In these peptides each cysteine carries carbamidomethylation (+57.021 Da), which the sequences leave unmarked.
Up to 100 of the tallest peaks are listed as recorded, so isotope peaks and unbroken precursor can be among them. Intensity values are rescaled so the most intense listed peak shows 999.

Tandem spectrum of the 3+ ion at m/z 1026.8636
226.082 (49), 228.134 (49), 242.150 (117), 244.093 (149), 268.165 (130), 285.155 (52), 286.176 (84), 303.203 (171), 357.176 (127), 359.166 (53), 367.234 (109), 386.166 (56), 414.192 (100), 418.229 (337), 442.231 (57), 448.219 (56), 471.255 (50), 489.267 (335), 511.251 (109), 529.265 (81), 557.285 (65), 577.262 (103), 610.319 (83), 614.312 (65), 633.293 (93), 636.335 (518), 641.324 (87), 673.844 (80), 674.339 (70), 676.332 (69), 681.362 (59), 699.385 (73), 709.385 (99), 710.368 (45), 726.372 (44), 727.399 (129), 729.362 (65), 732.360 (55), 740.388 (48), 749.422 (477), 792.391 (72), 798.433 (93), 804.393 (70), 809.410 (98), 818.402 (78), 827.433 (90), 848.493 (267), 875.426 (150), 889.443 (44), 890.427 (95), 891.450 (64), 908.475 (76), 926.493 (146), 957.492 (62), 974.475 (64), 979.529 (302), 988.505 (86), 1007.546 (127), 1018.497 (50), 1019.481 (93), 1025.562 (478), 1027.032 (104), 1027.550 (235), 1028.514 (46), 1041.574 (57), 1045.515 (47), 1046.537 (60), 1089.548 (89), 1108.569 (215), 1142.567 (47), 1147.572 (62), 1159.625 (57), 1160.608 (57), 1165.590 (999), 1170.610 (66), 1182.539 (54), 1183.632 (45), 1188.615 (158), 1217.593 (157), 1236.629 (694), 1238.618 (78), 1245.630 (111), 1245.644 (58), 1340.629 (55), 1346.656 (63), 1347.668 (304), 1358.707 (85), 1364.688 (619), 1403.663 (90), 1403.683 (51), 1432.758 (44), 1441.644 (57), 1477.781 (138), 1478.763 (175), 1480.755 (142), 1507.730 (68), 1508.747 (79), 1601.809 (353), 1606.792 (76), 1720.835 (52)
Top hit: VVSVGDGIAQVYGLNEIQAGEMVLFAN[Deamidated]GVK - confident
Calculated monoisotopic mass: 3077.5743 Da
Explained intensity: 63%
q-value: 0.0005
Residues whose order the peaks leave open: V1-S3, G5-D6, V11-Y12, G28-K30
Ion assignments:
303.20: y3
418.23: y4
489.27: y5
636.34: y6
749.42: y7
848.49: y8
979.53: y9
1108.57: y10
1165.59: y11
1236.63: y12
1364.69: y13
1477.78: y14
1606.79: y15
1720.84: y16
1347.67: y26++
286.18: b3
557.29: b6
614.31: b7
727.40: b8
798.43: b9
926.49: b10
1188.62: b12
1245.64: b13
1601.81: b16
1147.57: y11-H2O
1346.66: y13-H2O
673.84: y13-H2O++
1018.50: y19-H2O++
268.17: b3-H2O
367.23: b4-H2O
709.39: b8-H2O
908.48: b10-H2O
1007.55: b11-H2O
1170.61: b12-H2O
226.08: int NE-H2O
228.13: int QV
242.15: int IQ
244.09: int NE
285.16: int GLN
357.18: int LNE
386.17: int QAGE
442.23: int EIQA
448.22: int QVYG
674.34: y13-H2O++ iso1

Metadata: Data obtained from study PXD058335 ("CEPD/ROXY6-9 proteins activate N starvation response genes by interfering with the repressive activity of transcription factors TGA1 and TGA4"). Taxonomy: Arabidopsis thaliana. Recorded for this sample: strain: Col-0; material: root; treatment: biotin 150 µM, 1 h; extract: streptavidin pull-down of biotinylated proteins. The protease here was trypsin. Tandem mass spectra were obtained on Q Exactive HF. Fragment peaks have been charge-reduced to 1+ wherever their charge could be determined.